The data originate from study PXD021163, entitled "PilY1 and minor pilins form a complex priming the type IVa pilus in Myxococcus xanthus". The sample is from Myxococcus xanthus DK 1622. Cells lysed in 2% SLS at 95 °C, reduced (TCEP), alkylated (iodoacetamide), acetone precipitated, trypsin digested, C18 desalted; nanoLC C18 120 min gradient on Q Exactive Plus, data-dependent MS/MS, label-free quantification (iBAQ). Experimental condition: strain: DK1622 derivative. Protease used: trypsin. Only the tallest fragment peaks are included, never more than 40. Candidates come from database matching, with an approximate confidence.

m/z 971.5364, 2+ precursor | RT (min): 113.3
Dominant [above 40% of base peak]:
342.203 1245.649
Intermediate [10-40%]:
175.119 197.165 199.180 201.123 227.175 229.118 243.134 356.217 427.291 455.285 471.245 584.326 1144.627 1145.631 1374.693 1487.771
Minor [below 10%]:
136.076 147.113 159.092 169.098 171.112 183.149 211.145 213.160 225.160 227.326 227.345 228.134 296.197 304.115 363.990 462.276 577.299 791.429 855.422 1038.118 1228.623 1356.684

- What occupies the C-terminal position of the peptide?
  Lysine, written K.

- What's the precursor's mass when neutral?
  The value is 1941.058 Da, the product of (m/z − 1.00728) and 2.

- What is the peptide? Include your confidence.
  - LLDILEPTQQTLDALMK [99%]

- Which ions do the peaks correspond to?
  1245.649  y11
342.203  b3
455.285  b4
227.175  b2
427.291  a4
199.180  a2
471.245  int(DILE)
1374.693  y12
201.123  int(LD-28)
1487.771  y13
243.134  int(LE)
356.217  int(ILE)
229.118  int(LD)
791.429  y7
1356.684  y12-18
577.299  y5
147.113  y1
462.276  y4
1228.623  y11-17

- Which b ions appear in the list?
  b2, b3 and b4.